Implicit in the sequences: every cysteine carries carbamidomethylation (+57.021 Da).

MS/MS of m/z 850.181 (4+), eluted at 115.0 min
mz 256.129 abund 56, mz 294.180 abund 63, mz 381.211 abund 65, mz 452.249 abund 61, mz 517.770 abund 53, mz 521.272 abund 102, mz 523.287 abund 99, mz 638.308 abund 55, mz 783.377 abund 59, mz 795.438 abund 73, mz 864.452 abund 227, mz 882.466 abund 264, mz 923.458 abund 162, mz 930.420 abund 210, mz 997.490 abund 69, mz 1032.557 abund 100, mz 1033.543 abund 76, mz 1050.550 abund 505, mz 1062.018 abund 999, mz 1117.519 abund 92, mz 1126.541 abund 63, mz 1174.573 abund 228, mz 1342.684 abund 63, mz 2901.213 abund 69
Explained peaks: 294.180 (y2 +FK) | 381.211 (y3 +S) | 452.249 (y4 +A) | 523.287 (y5 +A) | 638.308 (y6 +D) | 930.420 (y8 +YE) | 1126.541 (y10 +PV) | 1062.018 (y19^2) | 1174.573 (y21^2 +PQ) | 783.377 (y21^3) | 795.438 (b8) | 882.466 (b9 +S) | 1050.550 (b11 +PA) | 1117.519 (y20-NH3^2) | 864.452 (b9-H2O) | 1032.557 (b11-H2O) | 256.129 (int(PAS)) | 521.272 (int(PPASPA))
Putative IDs:
#1 AKTQTPPASPAPQPTEERLPSSPVYEDAASFK | highly likely, 90%
Formula: C150H233N39O51
Monoisotopic mass: 3396.6838 Da
Share of listed intensity explained: 87%
Backbone bonds with an ion: 11 of 31
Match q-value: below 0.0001
Taxon: Macaca mulatta
Measured neutral mass: 3396.695 Da
Order taken from the database: A1-A8, P10-A11, P12-Q13, P14-S22, P23-V24, Y25-E26, F31-K32

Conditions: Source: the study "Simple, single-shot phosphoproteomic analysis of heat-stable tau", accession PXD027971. Species listed for the study: Macaca mulatta and Rattus norvegicus. The digestion used trypsin. The instrument was Q Exactive.